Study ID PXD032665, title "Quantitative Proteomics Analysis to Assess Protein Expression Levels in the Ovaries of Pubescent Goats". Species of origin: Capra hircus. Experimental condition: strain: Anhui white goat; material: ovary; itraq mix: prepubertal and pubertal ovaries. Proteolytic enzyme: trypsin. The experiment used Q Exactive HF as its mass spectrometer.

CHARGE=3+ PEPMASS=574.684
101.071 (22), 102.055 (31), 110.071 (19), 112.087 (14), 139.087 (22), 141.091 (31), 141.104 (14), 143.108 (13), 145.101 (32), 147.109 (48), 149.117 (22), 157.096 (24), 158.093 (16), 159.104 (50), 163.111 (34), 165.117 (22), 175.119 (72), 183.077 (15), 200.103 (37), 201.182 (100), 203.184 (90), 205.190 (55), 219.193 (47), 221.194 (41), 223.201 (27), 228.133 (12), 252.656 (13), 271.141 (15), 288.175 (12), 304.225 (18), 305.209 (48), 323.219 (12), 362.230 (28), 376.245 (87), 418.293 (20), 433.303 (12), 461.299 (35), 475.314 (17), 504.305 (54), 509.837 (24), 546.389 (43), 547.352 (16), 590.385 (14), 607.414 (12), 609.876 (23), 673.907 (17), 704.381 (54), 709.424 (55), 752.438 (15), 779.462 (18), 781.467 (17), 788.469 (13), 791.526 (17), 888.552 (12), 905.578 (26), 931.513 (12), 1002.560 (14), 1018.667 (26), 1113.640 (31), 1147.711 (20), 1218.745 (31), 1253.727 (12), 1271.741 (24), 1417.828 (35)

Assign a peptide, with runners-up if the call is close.
[+304.2054]-AQAELNALK[+304.2054]R
Estimated confidence: 99%

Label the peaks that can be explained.
y1 +R at 175.119; y2 +K[+304.2054] at 607.414; y4 +AL at 791.526; y5 +N at 905.578; y6 +L at 1018.667; y6^2 at 509.837; y7 +E at 1147.711; y8 +A at 1218.745; y8^2 at 609.876; y9^2 +Q at 673.907; b1 +[+304.2054]-A at 376.245; b2 +Q at 504.305; b4 +AE at 704.381; b6 +LN at 931.513; b7 +A at 1002.560; y1-NH3 at 158.093; y2-NH3 at 590.385; y5-NH3 at 888.552; a3 at 547.352; imm(Q) at 101.071; imm(E) at 102.055; imm(R-NH3) at 112.087

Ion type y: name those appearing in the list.
y1, y2, y4, y5, y6, y7, y8 and y9.